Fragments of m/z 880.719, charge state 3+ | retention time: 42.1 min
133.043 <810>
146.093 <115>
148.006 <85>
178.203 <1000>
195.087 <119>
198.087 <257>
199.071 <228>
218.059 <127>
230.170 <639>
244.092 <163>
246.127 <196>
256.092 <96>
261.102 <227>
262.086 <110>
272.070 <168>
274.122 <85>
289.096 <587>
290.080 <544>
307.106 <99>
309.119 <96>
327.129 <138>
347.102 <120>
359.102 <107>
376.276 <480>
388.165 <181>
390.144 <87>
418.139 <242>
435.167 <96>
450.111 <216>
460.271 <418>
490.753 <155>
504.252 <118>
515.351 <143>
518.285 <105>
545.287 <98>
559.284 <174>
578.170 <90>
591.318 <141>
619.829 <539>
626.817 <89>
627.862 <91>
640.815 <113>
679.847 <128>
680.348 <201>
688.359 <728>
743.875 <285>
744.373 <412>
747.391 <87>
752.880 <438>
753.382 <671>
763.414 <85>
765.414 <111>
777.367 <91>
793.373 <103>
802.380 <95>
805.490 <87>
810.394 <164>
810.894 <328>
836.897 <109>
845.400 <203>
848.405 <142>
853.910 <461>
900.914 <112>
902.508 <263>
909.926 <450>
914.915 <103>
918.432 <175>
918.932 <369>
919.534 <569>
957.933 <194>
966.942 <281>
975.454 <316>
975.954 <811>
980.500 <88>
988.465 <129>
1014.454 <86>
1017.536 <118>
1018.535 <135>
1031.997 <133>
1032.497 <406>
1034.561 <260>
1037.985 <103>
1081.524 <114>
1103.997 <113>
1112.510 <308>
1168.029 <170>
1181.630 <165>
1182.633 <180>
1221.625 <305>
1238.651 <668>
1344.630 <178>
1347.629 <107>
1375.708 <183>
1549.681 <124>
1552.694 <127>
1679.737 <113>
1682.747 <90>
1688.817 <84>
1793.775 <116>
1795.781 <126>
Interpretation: AGC(+57.02)EC(+57.02)LNESDEHGFDNC(+57.02)LRK(+229.16)
Confidence in the match: secure
Modifications: carbamidomethylation on C3, carbamidomethylation on C5, carbamidomethylation on C17 and a TMT 6/10/11-plex tag on K20 | Molecular formula: C103[13C]4H167N32[15N]O39S3 | Monoisotopic mass: 2639.1366 Da | Backbone bonds with an ion: 15 of 19 | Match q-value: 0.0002 | From protein: Thioredoxin-like protein 1 (Txnl1, Q8CDN6) | Location: 133-152 | Order not shown by the fragments: A1-C3, C17-R19
Annotation: 376.276: y1 | 805.490: y4 | 919.534: y5 | 460.271: y5 2+ | 1034.561: y6 | 1181.630: y7 | 591.318: y7 2+ | 1238.651: y8 | 619.829: y8 2+ | 1375.708: y9 | 688.359: y9 2+ | 752.880: y10 2+ | 810.394: y11 2+ | 853.910: y12 2+ | 918.432: y13 2+ | 975.454: y14 2+ | 1031.997: y15 2+ | 289.096: b3 | 418.139: b4 | 578.170: b5 | 515.351: y2-NH3 | 902.508: y5-NH3 | 1017.536: y6-NH3 | 1221.625: y8-NH3 | 679.847: y9-NH3 2+ | 743.875: y10-H2O 2+ | 744.373: y10-NH3 2+ | 845.400: y12-NH3 2+ | 909.926: y13-NH3 2+ | 966.942: y14-NH3 2+ | 261.102: a3 | 390.144: a4 | 195.087: internal-HG | 218.059: internal-GC(+57.02) | 244.092: internal-NE | 246.127: internal-C(+57.02)L-CO | 262.086: internal-C(+57.02)E-CO | 272.070: internal-C(+57.02)E-H2O | 274.122: internal-C(+57.02)L | 290.080: internal-C(+57.02)E | 347.102: internal-GC(+57.02)E | 388.165: internal-C(+57.02)LN | 450.111: internal-C(+57.02)EC(+57.02) | 133.043: Imm-C(cam) | 230.170: tag ion | 680.348: y9-NH3 2+ 13C | 753.382: y10 2+ 13C | 918.932: y13 2+ 13C | 1018.535: y6-NH3 13C | 1182.633: y7 13C

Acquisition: The sample was prepared from Mus musculus. Sample details: run type: fraction series; material: liver; genotype: Hlcs floxed; time: 24 h fasted; tmt mix: eGFP-injected control and iCre-injected Hlcs liver knockout; fraction: 8. Digestion of the proteins employed trypsin. Which instrument and fragmentation? Orbitrap Fusion Lumos and HCD.